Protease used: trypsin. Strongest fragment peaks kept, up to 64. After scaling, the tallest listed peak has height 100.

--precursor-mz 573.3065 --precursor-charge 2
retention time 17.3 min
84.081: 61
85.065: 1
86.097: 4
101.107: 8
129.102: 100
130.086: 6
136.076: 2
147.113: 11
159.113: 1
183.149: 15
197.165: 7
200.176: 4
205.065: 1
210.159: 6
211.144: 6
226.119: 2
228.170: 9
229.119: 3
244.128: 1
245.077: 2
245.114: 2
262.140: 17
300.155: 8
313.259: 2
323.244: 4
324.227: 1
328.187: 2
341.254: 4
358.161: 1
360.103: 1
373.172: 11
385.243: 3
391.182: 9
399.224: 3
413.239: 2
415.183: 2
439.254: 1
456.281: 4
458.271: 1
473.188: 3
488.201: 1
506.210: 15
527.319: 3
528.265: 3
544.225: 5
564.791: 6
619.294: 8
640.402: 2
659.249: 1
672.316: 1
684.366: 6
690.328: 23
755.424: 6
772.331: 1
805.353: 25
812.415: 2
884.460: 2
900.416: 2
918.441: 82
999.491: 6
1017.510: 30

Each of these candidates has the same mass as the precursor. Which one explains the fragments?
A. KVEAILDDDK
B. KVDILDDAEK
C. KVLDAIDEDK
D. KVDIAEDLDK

C fits best. Matched b and y ions stand at 7 for A, 7 for B, 16 for C and 11 for D.

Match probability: 99%
Matched peaks: 129.10: y1-H2O, 918.44: y8, 84.08: immonium K-NH3, 1017.51: y9, 805.35: y7, 690.33: y6, 262.14: y2, 506.21: y4, 147.11: y1, 373.17: y3-H2O, 228.17: b2, 391.18: y3, 101.11: a1, 300.16: internal LDA, 619.29: y5, 755.42: b7, 564.79: p-NH3++, 999.49: b9, 210.16: b2-H2O, 130.09: y1-NH3, 211.14: b2-NH3, 456.28: b4, 341.25: b3, 86.10: immonium L/I, 323.24: b3-H2O, 200.18: a2, 399.22: internal VLDA, 229.12: internal LD, 473.19: internal IDED, 527.32: b5, 415.18: internal DAID, 640.40: b6, 245.08: internal DE, 413.24: internal LDAI, 313.26: a3, 245.11: y2-NH3, 328.19: internal VLD, 439.25: b4-NH3, 672.32: y6-H2O, 244.13: y2-H2O, 358.16: internal IDE, 360.10: internal DED, 488.20: y4-H2O, 324.23: b3-NH3